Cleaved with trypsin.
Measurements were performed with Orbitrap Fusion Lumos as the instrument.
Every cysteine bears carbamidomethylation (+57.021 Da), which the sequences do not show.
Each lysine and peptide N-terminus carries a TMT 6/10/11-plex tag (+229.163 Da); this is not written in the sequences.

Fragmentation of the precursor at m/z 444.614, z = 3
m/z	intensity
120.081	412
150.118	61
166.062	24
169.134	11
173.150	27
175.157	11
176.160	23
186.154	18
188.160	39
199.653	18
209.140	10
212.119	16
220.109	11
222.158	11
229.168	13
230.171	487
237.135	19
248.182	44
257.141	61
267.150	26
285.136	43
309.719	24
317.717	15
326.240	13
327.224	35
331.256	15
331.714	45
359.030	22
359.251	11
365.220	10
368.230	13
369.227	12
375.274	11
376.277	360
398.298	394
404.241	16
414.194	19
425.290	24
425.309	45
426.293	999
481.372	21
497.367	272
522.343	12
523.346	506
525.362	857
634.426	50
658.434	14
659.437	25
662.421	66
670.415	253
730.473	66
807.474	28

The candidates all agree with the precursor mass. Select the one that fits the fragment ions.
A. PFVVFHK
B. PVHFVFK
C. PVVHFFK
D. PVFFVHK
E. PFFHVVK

Option C.

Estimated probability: 99%
Labelled peaks: 120.081 is immonium F | 209.140 is internal-VH-CO | 230.171 is whole tag | 237.135 is internal-VH | 257.141 is internal-HF-CO | 285.136 is internal-HF | 327.224 is b1 | 331.714 is b4^2 | 359.251 is y1-NH3 | 376.277 is y1 | 398.298 is a2 | 404.241 is y4^2 | 426.293 is b2 | 497.367 is a3 | 523.346 is y2 | 525.362 is b3 | 634.426 is a4 | 662.421 is b4 | 670.415 is y3 | 807.474 is y4